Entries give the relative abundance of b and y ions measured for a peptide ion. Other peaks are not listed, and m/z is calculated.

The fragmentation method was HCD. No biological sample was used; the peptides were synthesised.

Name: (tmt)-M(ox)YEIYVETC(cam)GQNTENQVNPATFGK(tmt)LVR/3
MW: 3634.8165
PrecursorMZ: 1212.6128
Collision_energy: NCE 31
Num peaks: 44
175.119 27 y1
274.187 5 y2
372.768 5 y4++
377.206 18 b1
387.271 8 y3
401.279 14 y5++
474.813 6 y6++
525.337 4 y7++
540.269 8 b2
609.382 69 y9++
666.404 43 y10++
669.312 25 b3
715.938 19 y11++
779.967 14 y12++
782.396 41 b4
801.551 18 y5
836.988 34 y13++
901.510 15 y14++
945.459 37 b5
948.619 11 y6
952.034 12 y15++
1009.055 18 y16++
1044.527 45 b6
1049.667 16 y7
1073.084 8 y17++
1101.595 16 y18++
1120.704 7 y8
1173.570 46 b7
1181.610 18 y19++
1217.757 100 y9
1232.134 27 y20++
1274.618 19 b8
1296.656 25 y21++
1331.800 76 y10
1346.190 15 y22++
1427.721 24 y23++
1430.868 29 y11
1434.648 9 b9
1484.263 14 y24++
1548.785 6 y25++
1558.927 7 y12
1619.728 9 b11
1672.970 10 y13
1731.360 5 b26++

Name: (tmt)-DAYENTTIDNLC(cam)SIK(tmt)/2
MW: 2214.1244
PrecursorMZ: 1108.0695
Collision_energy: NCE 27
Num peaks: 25
345.197 43 b1
376.276 100 y1
416.234 27 b2
489.360 19 y2
576.392 29 y3
579.298 29 b3
708.340 40 b4
736.422 30 y4
822.383 22 b5
849.507 14 y5
923.431 23 b6
963.549 75 y6
1024.479 21 b7
1078.576 50 y7
1137.562 26 b8
1191.661 15 y8
1252.589 46 b9
1292.708 14 y9
1366.632 6 b10
1393.756 8 y10
1479.716 7 b11
1507.799 10 y11
1636.841 6 y12
1639.747 4 b12
1839.863 3 b14

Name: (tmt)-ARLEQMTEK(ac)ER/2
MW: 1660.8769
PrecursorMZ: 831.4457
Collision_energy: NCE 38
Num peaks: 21
175.119 100 y1
301.207 13 b1
304.162 8 y2
414.250 7 b5++
457.308 17 b2
474.267 39 y3
479.771 5 b6++
570.393 3 b3
594.816 12 b8++
679.869 14 b9++
699.435 18 b4
704.357 9 y5
744.390 14 b10++
827.494 8 b5
835.398 7 y6
958.534 4 b6
963.456 13 y7
1059.582 6 b7
1092.499 7 y8
1188.624 25 b8
1487.773 19 b10

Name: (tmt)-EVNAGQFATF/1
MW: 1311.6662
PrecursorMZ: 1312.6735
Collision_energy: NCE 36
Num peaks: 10
166.086 1 y1
267.134 2 y2
359.213 100 b1
458.281 44 b2
572.324 72 b3
643.361 30 b4
700.383 36 b5
828.441 35 b6
975.510 9 b7
1046.547 3 b8

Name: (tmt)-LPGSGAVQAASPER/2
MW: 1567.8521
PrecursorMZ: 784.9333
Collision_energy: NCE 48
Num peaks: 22
175.119 100 y1
304.162 4 y2
343.254 100 b1
401.214 39 y3
440.307 3 b2
488.246 17 y4
497.328 6 b3
559.283 13 y5
584.361 5 b4
630.321 15 y6
641.382 25 b5
712.419 43 b6
758.379 9 y7
811.488 12 b7
857.448 6 y8
928.485 3 y9
939.546 4 b8
985.506 5 y10
1010.583 2 b9
1072.538 4 y11
1129.560 7 y12
1226.612 28 y13

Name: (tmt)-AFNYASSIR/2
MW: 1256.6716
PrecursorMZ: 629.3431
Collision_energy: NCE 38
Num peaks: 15
175.119 100 y1
288.203 12 y2
301.207 50 b1
375.235 6 y3
448.276 24 b2
462.267 7 y4
533.304 13 y5
562.319 63 b3
696.367 10 y6
725.382 42 b4
796.419 28 b5
810.410 15 y7
883.451 20 b6
957.479 23 y8
970.483 20 b7